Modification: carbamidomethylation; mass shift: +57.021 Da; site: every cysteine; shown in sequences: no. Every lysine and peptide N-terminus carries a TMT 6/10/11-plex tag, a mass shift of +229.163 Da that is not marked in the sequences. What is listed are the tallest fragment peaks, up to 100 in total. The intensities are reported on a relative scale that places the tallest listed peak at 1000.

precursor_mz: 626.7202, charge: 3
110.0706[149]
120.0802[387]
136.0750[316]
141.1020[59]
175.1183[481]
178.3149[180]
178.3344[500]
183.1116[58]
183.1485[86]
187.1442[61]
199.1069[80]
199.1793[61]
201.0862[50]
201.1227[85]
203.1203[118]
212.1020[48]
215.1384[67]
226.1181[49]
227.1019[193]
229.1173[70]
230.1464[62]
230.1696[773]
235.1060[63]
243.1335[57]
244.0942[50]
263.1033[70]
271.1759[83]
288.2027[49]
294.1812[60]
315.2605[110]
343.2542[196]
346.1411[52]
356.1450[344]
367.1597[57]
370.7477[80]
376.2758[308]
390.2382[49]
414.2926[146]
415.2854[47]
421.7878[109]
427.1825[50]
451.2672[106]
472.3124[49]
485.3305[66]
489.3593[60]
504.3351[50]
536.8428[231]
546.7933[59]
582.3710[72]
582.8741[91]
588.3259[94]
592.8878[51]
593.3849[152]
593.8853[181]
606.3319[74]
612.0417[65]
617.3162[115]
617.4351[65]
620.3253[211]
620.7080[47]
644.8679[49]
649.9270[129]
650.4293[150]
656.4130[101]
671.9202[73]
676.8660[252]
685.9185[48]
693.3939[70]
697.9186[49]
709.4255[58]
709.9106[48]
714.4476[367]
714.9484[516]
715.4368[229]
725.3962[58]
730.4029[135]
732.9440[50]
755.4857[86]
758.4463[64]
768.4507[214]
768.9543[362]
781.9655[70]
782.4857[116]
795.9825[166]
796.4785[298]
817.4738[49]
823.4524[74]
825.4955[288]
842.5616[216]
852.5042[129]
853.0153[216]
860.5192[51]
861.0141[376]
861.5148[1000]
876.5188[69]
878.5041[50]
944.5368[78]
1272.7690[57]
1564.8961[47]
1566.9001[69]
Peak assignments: 136.08 is immonium Y | 175.12 is y1 | 230.17 is whole tag | 271.18 is y2-17 | 288.20 is y2 | 315.26 is a1 | 343.25 is b1 | 414.29 is b2 | 451.27 is y3 | 485.33 is b3 | 536.84 is b6^2+ | 582.37 is y7^2+ | 582.87 is y7^2+ M+1 | 593.38 is b7^2+ | 593.89 is b7^2+ M+1 | 649.93 is b8^2+ | 650.43 is b8^2+ M+1 | 693.39 is y5 | 714.45 is b9^2+ | 714.95 is b9^2+ M+1 | 732.94 is y10^2+ | 768.45 is y11^2+ | 768.95 is y11^2+ M+1 | 795.98 is b10^2+ | 796.48 is b10^2+ M+1
Proposed peptides:
1. LAATEKLLEYLR	99%
Mods: only the fixed ones | Elemental formula: C81[13C]8H150N18[15N]2O23 | Calculated mass: 1877.1392 Da | Error: -0.2 ppm | Intensity explained: 38% | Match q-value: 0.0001 | From protein: Myb-binding protein 1A (MYBBP1A, Q9BQG0) | Protein positions: 51-62 | Protein's organism: Homo sapiens

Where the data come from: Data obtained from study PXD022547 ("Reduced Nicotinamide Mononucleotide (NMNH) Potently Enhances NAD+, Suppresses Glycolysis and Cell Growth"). Origin (species): Homo sapiens. Sample details: material: cultured cells. Digestion enzyme: trypsin. The instrument was Orbitrap Fusion Lumos, and the fragmentation method was HCD.